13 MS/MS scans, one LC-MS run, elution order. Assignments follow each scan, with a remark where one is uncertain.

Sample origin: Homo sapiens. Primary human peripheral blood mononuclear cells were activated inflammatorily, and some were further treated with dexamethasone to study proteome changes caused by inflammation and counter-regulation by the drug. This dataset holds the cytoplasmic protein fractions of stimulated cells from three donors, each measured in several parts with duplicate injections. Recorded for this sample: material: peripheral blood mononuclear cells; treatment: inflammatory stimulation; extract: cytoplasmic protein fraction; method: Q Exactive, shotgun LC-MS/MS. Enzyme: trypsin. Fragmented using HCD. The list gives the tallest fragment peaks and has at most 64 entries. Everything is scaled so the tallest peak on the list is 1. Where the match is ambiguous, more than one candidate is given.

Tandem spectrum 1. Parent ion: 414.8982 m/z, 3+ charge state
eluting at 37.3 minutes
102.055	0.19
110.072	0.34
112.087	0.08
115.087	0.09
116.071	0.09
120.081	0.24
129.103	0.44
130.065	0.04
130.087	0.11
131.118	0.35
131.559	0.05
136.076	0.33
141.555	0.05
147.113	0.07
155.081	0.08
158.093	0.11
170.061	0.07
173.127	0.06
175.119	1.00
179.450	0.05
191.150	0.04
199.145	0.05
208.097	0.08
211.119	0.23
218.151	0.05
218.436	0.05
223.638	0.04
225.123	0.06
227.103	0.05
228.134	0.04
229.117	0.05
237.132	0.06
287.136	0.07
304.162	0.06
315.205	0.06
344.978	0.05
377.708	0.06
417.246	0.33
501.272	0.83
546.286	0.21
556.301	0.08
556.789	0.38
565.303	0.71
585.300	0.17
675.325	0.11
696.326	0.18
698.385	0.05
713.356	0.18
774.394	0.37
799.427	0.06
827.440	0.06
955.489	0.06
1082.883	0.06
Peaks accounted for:
- 102.055: Imm-E
- 112.087: Imm-R-NH3
- 158.093: y1-NH3+
- 175.119: y1+
- 225.123: b2-NH3+
- 229.117: int(VE)
- 287.136: y2-NH3+
- 304.162: y2+
- 417.246: y3+
- 501.272: y8++
- 546.286: y4+
- 556.301: y9-H2O++
- 556.789: y9-NH3++
- 565.303: y9++
- 675.325: y5+
- 774.394: y6+
Candidate: LQARVEELER, 98%

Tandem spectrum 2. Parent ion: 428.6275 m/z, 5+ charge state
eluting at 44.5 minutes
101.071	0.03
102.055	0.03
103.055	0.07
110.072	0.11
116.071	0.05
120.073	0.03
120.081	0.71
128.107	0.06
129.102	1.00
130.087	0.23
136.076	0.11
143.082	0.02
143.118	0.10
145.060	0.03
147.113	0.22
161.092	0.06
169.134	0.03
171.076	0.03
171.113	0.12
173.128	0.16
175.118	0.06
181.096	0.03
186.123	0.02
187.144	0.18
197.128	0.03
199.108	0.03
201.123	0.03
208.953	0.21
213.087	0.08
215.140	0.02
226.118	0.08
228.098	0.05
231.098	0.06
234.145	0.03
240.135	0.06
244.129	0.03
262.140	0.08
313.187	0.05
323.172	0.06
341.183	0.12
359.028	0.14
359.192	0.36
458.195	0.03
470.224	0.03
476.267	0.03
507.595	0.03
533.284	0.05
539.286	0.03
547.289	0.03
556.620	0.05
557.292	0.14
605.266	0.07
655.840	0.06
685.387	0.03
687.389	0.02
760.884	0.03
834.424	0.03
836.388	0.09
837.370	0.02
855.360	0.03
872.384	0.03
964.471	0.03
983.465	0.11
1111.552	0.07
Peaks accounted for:
- 102.055: Imm-E
- 120.081: Imm-F
- 129.102: y1-H2O+
- 130.087: y1-NH3+
- 136.076: Imm-Y
- 143.118: a2+
- 145.060: int(GS)
- 147.113: y1+
- 171.113: b2+
- 181.096: int(PT-H2O)
- 187.144: int(TI-CO)
- 197.128: int(TI-H2O)
- 199.108: int(PT)
- 213.087: int(PD)
- 215.140: int(TI)
- 240.135: b3-H2O+
- 244.129: y2-H2O+
- 262.140: y2+
- 341.183: b4-H2O+
- 359.192: b4+
- 507.595: y13+++
- 539.286: y5-H2O+
- 556.620: y14+++
- 557.292: y5+
- 685.387: y6+
- 760.884: y13++
- 834.424: y14++
Candidate: IGSTIFGERDYSKKPTPDK, 90%

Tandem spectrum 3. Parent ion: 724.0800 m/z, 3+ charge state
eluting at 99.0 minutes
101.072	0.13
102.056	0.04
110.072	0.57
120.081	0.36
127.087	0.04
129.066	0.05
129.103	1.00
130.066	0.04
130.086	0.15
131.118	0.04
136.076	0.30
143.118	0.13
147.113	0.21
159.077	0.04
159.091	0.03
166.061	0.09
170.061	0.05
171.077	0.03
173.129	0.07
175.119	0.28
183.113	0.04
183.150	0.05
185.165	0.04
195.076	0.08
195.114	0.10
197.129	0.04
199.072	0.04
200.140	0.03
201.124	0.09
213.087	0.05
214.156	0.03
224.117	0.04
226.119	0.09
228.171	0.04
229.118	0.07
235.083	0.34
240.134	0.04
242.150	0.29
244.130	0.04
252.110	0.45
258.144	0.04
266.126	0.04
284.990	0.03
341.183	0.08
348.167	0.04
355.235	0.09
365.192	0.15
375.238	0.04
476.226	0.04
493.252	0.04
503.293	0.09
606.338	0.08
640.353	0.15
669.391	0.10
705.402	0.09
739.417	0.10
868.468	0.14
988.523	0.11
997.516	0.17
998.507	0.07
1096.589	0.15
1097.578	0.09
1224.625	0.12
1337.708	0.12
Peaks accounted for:
- 101.072: Imm-Q
- 102.056: Imm-E
- 110.072: Imm-H
- 173.129: int(LS-CO)
- 175.119: y1+
- 183.113: int(LS-H2O)
- 201.124: int(LS)
- 214.156: int(IQ-CO)
- 224.117: a2+
- 228.171: int(VK)
- 229.118: int(VE)
- 235.083: b2-NH3+
- 242.150: int(IQ)
- 252.110: b2+
- 266.126: int(HQ)
- 348.167: b3-NH3+
- 355.235: int(IQL)
- 365.192: b3+
- 375.238: y3+
- 476.226: b4-NH3+
- 493.252: b4+
- 503.293: y4+
- 606.338: b5+
- 640.353: y5+
- 705.402: b6+
- 739.417: y6+
- 868.468: y7+
- 997.516: y8+
- 1096.589: y9+
- 1224.625: y10+
- 1337.708: y11+
Candidate: NHIQLVKLQVEEVHQLSR, 90%

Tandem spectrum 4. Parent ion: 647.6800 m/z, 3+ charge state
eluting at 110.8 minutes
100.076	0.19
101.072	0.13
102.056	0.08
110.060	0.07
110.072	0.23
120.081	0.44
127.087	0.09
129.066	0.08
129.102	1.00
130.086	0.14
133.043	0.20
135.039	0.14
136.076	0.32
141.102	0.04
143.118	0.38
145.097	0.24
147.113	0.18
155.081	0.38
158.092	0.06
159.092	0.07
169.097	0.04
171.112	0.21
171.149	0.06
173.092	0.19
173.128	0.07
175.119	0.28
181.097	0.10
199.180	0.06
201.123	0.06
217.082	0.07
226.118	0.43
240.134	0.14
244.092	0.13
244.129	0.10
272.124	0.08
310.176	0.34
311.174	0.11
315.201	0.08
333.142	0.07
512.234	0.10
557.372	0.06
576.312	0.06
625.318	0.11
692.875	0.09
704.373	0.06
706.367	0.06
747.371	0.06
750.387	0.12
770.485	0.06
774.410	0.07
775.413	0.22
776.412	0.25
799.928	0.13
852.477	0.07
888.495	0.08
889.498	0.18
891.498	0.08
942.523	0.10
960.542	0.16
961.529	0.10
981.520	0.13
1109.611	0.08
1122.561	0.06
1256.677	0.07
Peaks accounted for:
- 102.056: Imm-E
- 120.081: Imm-F
- 129.102: y1-H2O+
- 130.086: y1-NH3+
- 136.076: Imm-Y
- 145.097: a2+
- 147.113: y1+
- 155.081: b2-H2O+
- 173.092: b2+
- 226.118: b3-H2O+
- 244.092: int(DGA)
- 244.129: b3+
- 272.124: int(VDG)
- 310.176: y2+
- 512.234: y4+
- 625.318: y5+
- 692.875: y12++
- 750.387: y13++
- 799.928: y14++
- 852.477: y7+
- 981.520: y8+
- 1109.611: y9+
- 1256.677: y10+
Candidate: ATAVVDGAFKEVKLSDYK, 99%

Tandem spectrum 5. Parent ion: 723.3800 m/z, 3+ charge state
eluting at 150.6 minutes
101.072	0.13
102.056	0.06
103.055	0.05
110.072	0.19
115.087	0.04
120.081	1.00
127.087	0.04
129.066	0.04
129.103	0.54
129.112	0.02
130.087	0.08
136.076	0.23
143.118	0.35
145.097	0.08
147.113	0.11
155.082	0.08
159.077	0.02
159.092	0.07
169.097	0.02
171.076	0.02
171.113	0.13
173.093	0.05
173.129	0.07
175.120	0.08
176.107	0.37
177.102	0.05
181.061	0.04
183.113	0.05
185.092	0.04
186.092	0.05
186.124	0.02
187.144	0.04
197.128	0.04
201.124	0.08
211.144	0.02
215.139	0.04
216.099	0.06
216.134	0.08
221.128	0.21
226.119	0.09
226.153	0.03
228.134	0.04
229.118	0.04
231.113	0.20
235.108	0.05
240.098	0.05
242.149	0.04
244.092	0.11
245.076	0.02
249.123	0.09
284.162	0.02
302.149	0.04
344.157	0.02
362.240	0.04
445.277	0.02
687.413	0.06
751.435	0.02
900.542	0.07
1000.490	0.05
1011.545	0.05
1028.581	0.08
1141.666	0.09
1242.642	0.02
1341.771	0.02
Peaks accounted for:
- 101.072: Imm-Q
- 120.081: Imm-F
- 129.103: y1-H2O+
- 130.087: y1-NH3+
- 147.113: y1+
- 221.128: a2+
- 231.113: b2-H2O+
- 244.092: int(AGD)
- 249.123: b2+
- 302.149: b3-H2O+
- 445.277: y4+
- 687.413: y6+
- 1011.545: y9-NH3+
- 1028.581: y9+
- 1141.666: y10+
- 1341.771: y12+
Candidate: FTAGDFSTTVIQNVNKAQVK, 90%

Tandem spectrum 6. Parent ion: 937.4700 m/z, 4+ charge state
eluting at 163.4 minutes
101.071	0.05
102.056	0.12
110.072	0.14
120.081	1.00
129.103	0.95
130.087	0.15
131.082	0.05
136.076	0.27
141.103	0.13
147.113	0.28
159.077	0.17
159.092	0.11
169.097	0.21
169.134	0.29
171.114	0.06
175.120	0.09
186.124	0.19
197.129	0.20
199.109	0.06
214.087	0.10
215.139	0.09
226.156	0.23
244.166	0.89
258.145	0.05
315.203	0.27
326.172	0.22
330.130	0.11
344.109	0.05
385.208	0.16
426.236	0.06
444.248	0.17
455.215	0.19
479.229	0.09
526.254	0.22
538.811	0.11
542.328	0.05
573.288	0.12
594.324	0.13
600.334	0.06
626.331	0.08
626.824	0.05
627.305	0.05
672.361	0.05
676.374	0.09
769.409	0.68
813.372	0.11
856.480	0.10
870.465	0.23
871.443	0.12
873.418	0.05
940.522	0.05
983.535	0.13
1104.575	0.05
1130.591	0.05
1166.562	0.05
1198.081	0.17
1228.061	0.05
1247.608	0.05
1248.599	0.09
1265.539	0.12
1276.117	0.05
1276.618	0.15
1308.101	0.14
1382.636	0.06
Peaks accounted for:
- 102.056: Imm-E
- 120.081: Imm-F
- 129.103: y1-H2O+
- 130.087: y1-NH3+
- 136.076: Imm-Y
- 147.113: y1+
- 169.097: b2-NH3+
- 169.134: int(PV-CO)
- 171.114: int(TP-CO)
- 186.124: b2+
- 197.129: int(PV)
- 199.109: int(TP)
- 215.139: int(LT)
- 226.156: y2-H2O+
- 244.166: y2+
- 315.203: y3+
- 326.172: int(PVE)
- 330.130: int(AEE)
- 385.208: y7++
- 426.236: y4-H2O+
- 444.248: y4+
- 455.215: int(PVEE)
- 526.254: int(PVEEA)
- 573.288: y5+
- 672.361: y6+
- 769.409: y7+
- 870.465: y8+
- 983.535: y9+
Candidate: KGVKIDKTDYMVGSYGPRAEEYEFLTPVEEAPK, 90%

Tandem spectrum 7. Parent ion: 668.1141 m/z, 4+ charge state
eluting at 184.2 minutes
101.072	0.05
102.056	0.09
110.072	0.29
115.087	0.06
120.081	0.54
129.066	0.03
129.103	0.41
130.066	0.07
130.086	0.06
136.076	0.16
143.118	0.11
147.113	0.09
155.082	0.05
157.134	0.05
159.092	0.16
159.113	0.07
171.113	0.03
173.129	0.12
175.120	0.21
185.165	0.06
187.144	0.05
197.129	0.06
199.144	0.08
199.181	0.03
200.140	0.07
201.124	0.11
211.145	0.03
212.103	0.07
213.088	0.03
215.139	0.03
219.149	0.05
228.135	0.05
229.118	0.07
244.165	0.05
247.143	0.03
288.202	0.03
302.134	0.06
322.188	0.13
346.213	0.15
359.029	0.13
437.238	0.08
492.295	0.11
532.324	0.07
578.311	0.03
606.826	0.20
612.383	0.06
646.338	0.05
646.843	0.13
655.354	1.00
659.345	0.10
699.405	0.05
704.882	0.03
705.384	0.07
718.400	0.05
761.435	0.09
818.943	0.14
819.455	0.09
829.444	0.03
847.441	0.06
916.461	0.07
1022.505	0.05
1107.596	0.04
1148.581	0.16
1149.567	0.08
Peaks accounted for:
- 101.072: Imm-Q
- 102.056: Imm-E
- 110.072: Imm-H
- 155.082: int(PG)
- 157.134: a2+
- 159.092: Imm-W
- 175.120: y1+
- 197.129: int(VP)
- 200.140: int(IN-CO)
- 201.124: int(DL-CO)
- 211.145: int(PL)
- 212.103: int(PGG)
- 228.135: int(IN)
- 229.118: int(DL)
- 288.202: y2+
- 302.134: int(SVD)
- 322.188: b3+
- 437.238: y12+++
- 492.295: y8++
- 532.324: b5+
- 578.311: y10++
- 606.826: y11++
- 612.383: y5+
- 646.338: y12-H2O++
- 646.843: y12-NH3++
- 655.354: y12++
- 699.405: y6+
- 704.882: y13++
- 718.400: b6+
- 761.435: y14++
- 818.943: y15++
- 819.455: a7+
- 829.444: b7-H2O+
- 847.441: b7+
- 916.461: b8-H2O+
- 1148.581: b10+
Candidate: ALHPLWESVDLVPGGDRQSPINIR, 90%

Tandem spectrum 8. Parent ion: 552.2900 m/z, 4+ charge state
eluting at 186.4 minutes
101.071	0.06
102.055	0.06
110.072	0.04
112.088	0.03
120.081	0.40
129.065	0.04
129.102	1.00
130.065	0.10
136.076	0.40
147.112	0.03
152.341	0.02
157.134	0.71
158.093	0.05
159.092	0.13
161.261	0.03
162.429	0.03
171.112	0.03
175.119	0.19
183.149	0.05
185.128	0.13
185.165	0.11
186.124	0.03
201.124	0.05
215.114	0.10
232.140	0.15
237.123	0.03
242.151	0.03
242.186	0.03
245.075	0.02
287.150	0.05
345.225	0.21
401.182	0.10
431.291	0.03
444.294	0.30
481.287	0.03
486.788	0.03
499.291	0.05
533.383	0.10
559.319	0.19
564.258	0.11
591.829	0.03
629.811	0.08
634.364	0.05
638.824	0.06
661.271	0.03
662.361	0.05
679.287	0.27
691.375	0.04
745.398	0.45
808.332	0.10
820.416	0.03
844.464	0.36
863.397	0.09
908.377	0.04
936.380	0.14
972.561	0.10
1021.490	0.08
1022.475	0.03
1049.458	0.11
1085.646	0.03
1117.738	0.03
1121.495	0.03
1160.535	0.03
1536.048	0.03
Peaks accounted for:
- 102.055: Imm-E
- 112.088: Imm-R-NH3
- 120.081: Imm-F
- 157.134: a2+
- 158.093: y1-NH3+
- 159.092: Imm-W
- 171.112: int(IG)
- 175.119: y1+
- 185.128: b2+
- 215.114: y2-NH3+
- 232.140: y2+
- 242.186: int(LK)
- 245.075: int(ED)
- 345.225: y3+
- 401.182: int(VWD)
- 444.294: y4+
- 486.788: y8++
- 559.319: y5+
- 564.258: int(FRME)
- 745.398: y6+
- 844.464: y7+
- 972.561: y8+
- 1085.646: y9+
- 1121.495: b9+
Candidate: AIFRMEDEQ[+0.9840]LKVWDVIGR, 90%; alternatively AIFRMEDEQLKVWDVIGR at M+1, 5%
Either deamidation, or the instrument picked a heavier isotope.

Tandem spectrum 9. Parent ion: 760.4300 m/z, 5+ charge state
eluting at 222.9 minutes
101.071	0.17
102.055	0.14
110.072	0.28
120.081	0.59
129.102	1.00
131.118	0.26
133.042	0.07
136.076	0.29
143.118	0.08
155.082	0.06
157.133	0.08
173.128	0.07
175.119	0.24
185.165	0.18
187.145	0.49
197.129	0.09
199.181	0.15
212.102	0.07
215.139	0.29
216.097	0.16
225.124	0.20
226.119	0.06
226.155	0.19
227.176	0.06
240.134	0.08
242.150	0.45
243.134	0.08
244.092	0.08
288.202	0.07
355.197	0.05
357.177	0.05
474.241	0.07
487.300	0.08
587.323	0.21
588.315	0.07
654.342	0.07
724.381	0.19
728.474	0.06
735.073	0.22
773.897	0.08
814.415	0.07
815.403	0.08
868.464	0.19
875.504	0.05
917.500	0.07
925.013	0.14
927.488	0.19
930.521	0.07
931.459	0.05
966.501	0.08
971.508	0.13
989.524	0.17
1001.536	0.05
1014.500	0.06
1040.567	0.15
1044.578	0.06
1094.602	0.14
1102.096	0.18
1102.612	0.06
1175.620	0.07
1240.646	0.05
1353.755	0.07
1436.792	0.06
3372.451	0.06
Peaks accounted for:
- 101.071: Imm-Q
- 102.055: Imm-E
- 110.072: Imm-H
- 175.119: y1+
- 225.124: b2-NH3+
- 242.150: b2+
- 355.197: int(PKE)
- 474.241: y4+
- 587.323: y5+
- 654.342: int(PKEIGE)
- 724.381: y6+
- 735.073: y19+++
- 868.464: y15++
- 925.013: y16++
- 966.501: y8+
- 989.524: y17++
- 1044.578: y18-H2O++
- 1094.602: y9+
- 1102.096: y19++
- 1436.792: y12+
Candidate: LQILSLRDNDLISLPKEIGELTQLKELHIQGNR at M+1, 55%; alternatively LQILSLRDN[+0.9840]DLISLPKEIGELTQLKELHIQGNR, 35%
Either deamidation, or the instrument picked a heavier isotope.

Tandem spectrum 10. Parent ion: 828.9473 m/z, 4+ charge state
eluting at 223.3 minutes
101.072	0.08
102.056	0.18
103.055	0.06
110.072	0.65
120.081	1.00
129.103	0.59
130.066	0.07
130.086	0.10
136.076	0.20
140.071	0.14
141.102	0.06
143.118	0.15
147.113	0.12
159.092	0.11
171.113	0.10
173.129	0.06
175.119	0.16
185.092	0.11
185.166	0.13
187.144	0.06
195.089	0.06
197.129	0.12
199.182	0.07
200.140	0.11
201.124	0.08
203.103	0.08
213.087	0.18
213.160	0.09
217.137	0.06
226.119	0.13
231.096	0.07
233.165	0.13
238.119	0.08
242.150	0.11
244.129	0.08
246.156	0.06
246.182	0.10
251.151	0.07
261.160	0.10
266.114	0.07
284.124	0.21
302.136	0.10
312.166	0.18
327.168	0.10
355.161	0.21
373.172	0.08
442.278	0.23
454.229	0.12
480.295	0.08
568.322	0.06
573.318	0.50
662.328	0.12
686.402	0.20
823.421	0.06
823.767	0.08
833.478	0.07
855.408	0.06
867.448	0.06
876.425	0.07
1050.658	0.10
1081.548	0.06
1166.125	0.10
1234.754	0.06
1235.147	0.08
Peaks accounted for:
- 102.056: a1+
- 110.072: Imm-H
- 120.081: Imm-F
- 129.103: y1-H2O+
- 130.086: y1-NH3+
- 143.118: int(AV-CO)
- 147.113: y1+
- 159.092: Imm-W
- 171.113: int(AV)
- 173.129: int(LS-CO)
- 185.166: int(VI-CO)
- 195.089: int(HG)
- 201.124: int(LS)
- 203.103: a2+
- 213.087: b2-H2O+
- 213.160: int(VI)
- 226.119: int(TAA-H2O)
- 231.096: b2+
- 233.165: int(IF-CO)
- 242.150: int(AAV)
- 244.129: int(TAA)
- 246.182: y2+
- 251.151: int(LH)
- 261.160: int(IF)
- 284.124: b3-H2O+
- 302.136: b3+
- 355.161: b4-H2O+
- 373.172: b4+
- 454.229: b5-H2O+
- 480.295: y4+
- 823.421: y23+++
- 1050.658: y9+
- 1166.125: y22++
- 1234.754: y11+
Candidate: ETAAVIFLHGLGDTGHSWADALSTIRLPHVK, 90%

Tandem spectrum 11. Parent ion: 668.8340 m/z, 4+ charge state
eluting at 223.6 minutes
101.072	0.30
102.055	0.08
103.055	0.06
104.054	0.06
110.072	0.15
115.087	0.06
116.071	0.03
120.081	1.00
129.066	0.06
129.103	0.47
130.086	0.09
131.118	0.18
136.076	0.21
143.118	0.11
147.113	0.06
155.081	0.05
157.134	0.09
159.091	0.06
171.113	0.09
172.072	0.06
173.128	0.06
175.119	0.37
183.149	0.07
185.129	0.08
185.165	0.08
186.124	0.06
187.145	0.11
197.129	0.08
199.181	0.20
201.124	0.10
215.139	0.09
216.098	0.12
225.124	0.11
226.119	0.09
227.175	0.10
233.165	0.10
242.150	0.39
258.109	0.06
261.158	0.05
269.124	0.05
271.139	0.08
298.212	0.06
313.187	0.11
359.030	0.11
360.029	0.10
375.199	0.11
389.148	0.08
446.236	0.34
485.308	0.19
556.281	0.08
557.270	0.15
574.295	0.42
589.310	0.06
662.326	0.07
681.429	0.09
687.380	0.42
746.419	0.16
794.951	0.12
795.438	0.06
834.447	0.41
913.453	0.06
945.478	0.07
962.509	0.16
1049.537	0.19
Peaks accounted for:
- 101.072: Imm-Q
- 102.055: Imm-E
- 104.054: Imm-M
- 120.081: Imm-F
- 173.128: int(IS-CO)
- 175.119: y1+
- 201.124: int(IS)
- 216.098: int(SQ)
- 225.124: b2-NH3+
- 233.165: int(FL-CO)
- 242.150: b2+
- 258.109: int(EQ)
- 261.158: int(FL)
- 271.139: int(QAA)
- 313.187: b3+
- 375.199: y3+
- 389.148: int(QME)
- 446.236: y4+
- 556.281: y5-H2O+
- 557.270: y5-NH3+
- 574.295: y5+
- 687.380: y6+
- 834.447: y7+
- 945.478: y8-NH3+
- 962.509: y8+
- 1049.537: y9+
Candidate: IQASTM[+15.9949]AFKQMEQISQFLQAAER, 45%; alternatively IQASTMAFKQM[+15.9949]EQISQFLQAAER, 45%
Positional isomers that this scan does not fully resolve.

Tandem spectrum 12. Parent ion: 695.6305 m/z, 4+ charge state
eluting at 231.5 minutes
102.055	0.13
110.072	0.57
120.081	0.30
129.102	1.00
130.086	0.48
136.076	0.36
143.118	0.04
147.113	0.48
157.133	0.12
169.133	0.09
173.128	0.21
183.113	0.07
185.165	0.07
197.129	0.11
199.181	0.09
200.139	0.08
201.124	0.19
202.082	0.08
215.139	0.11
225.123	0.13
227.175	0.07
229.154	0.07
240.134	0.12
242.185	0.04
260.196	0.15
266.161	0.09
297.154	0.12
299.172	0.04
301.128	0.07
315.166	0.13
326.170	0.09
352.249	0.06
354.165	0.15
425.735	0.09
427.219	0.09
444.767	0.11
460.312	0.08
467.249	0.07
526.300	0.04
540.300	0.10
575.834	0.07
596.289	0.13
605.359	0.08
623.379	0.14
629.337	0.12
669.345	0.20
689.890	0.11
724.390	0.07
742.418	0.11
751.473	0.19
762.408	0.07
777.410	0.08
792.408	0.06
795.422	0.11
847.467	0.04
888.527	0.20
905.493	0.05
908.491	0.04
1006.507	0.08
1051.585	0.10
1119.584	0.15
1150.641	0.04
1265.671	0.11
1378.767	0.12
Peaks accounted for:
- 102.055: Imm-E
- 110.072: Imm-H
- 129.102: y1-H2O+
- 130.086: y1-NH3+
- 136.076: Imm-Y
- 147.113: y1+
- 242.185: y2-H2O+
- 260.196: y2+
- 297.154: int(LNS-H2O)
- 299.172: int(ALN)
- 315.166: int(LNS)
- 444.767: y7++
- 460.312: y4+
- 526.300: y8++
- 575.834: y9++
- 605.359: y5-H2O+
- 623.379: y5+
- 689.890: y11++
- 751.473: y6+
- 888.527: y7+
- 1006.507: b17-NH3++
- 1051.585: y8+
- 1265.671: y10+
- 1378.767: y11+
Candidate: [+42.0106]-M[+15.9949]LTELEKALNSIIDVYHKYSLIK, 90%

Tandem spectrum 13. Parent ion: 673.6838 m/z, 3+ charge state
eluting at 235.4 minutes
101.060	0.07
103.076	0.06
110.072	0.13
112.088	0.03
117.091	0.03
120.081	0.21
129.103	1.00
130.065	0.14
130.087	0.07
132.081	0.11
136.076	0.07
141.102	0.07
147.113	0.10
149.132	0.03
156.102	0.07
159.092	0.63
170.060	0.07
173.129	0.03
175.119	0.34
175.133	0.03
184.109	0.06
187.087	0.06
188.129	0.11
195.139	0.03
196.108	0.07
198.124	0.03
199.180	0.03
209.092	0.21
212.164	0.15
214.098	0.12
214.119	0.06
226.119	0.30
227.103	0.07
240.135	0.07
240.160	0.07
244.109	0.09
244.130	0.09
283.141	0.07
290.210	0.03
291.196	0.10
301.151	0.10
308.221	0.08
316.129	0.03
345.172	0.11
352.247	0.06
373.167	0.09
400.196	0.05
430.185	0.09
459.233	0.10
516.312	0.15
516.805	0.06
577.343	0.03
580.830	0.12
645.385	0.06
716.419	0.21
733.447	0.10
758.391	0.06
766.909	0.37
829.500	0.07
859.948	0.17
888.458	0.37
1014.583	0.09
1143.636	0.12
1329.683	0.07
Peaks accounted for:
- 112.088: Imm-R-NH3
- 120.081: Imm-F
- 159.092: Imm-W
- 175.119: y1+
- 226.119: b2-H2O+
- 227.103: b2-NH3+
- 244.109: int(GW)
- 244.130: b2+
- 283.141: b3-H2O+
- 301.151: b3+
- 316.129: int(WE)
- 345.172: int(WW-CO)
- 373.167: int(WW)
- 430.185: int(GWW)
- 516.312: y9++
- 580.830: y10++
- 645.385: y5-NH3+
- 716.419: y6-NH3+
- 733.447: y6+
- 758.391: y12-NH3++
- 766.909: y12++
- 829.500: y7-NH3+
- 859.948: y13++
- 888.458: y14++
- 1014.583: y9-NH3+
- 1143.636: y10-NH3+
Candidate: DKGWWWENAIAALFRR, 90%